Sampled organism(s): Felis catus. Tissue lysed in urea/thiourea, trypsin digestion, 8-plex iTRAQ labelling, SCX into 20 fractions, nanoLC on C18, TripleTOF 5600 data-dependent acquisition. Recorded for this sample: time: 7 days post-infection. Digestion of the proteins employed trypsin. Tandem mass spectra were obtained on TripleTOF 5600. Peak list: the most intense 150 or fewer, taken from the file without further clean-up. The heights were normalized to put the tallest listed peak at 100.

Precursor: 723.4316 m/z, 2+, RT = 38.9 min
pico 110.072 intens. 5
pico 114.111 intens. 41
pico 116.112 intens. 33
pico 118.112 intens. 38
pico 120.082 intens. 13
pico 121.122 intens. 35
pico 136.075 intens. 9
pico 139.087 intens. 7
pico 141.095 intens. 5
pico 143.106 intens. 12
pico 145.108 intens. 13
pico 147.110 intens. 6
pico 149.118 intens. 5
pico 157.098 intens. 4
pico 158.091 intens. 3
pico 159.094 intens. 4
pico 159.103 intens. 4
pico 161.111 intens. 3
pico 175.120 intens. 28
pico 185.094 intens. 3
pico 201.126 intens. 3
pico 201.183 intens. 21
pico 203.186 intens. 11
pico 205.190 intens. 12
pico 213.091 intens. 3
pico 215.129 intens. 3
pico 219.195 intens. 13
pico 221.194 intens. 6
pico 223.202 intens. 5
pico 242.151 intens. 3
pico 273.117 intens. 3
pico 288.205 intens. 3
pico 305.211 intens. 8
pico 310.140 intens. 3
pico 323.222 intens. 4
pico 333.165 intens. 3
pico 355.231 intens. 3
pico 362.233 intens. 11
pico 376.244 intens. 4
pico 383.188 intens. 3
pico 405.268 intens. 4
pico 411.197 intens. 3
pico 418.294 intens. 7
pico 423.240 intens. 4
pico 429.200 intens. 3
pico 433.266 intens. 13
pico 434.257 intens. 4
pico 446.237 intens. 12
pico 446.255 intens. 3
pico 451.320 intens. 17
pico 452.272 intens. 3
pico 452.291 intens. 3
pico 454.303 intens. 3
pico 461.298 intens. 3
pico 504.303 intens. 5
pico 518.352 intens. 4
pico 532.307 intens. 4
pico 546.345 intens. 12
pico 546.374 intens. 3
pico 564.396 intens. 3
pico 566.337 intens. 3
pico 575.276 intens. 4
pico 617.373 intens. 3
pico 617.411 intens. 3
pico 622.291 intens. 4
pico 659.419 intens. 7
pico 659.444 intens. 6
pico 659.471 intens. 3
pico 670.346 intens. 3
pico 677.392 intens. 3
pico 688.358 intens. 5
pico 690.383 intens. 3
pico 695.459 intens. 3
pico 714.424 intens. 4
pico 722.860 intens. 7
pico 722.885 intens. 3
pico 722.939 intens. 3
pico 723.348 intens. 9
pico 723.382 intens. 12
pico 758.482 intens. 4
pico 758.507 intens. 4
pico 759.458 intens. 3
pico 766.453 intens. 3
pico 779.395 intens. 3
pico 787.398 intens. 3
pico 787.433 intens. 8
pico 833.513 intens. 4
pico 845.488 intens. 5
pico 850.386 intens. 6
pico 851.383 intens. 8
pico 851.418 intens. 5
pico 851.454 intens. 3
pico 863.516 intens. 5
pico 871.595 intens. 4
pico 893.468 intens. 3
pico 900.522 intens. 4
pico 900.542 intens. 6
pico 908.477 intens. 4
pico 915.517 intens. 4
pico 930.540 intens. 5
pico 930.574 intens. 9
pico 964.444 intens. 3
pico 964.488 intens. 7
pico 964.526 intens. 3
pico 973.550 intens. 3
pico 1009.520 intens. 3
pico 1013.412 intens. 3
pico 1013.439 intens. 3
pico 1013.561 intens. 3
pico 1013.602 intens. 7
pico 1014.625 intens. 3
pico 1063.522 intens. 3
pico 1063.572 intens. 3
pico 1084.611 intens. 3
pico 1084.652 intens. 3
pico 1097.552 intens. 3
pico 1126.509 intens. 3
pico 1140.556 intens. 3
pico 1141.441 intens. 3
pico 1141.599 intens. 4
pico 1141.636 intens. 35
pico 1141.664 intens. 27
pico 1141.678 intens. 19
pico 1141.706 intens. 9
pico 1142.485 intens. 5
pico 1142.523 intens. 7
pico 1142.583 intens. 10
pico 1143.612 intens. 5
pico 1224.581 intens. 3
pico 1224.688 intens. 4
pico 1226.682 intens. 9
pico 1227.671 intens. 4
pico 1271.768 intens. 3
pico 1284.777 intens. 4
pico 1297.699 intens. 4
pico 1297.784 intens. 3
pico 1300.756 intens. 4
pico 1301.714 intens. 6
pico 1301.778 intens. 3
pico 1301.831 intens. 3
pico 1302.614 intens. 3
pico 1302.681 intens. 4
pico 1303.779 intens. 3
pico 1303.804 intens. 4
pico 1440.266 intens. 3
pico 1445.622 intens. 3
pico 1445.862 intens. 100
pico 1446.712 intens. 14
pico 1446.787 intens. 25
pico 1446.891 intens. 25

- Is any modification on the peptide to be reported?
  Yes, the following: an iTRAQ 8-plex tag on the N-terminus.

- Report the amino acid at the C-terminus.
  It is arginine (R).

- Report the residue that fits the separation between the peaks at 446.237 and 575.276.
  The residue mass of glutamate (E) is 129.043, which matches the gap of 129.039.

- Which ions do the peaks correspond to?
    175.12 y(1)+
  446.24 y(4)+
  575.28 y(5)+
  688.36 y(6)+
  787.43 y(7)+
  900.52 y(8)+
  1013.60 y(9)+
  1084.65 y(10)+
  362.23 b(1)+
  433.27 b(2)+
  546.35 b(3)+
  659.44 b(4)+
  758.51 b(5)+
  871.60 b(6)+
  1271.77 b(10)+
  158.09 y(1)-NH3+
  273.12 y(2)-NH3+
  670.35 y(6)-H2O+
  405.27 a(2)+
  518.35 a(3)+
  714.42 precursor-H2O++
  1445.86 precursor+
  305.21 intact tag
  114.11 reporter ion
  116.11 reporter ion
  118.11 reporter ion
  121.12 reporter ion

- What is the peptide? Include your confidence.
  1. [iTRAQ8plex]-GALIVLEGVDR (99%)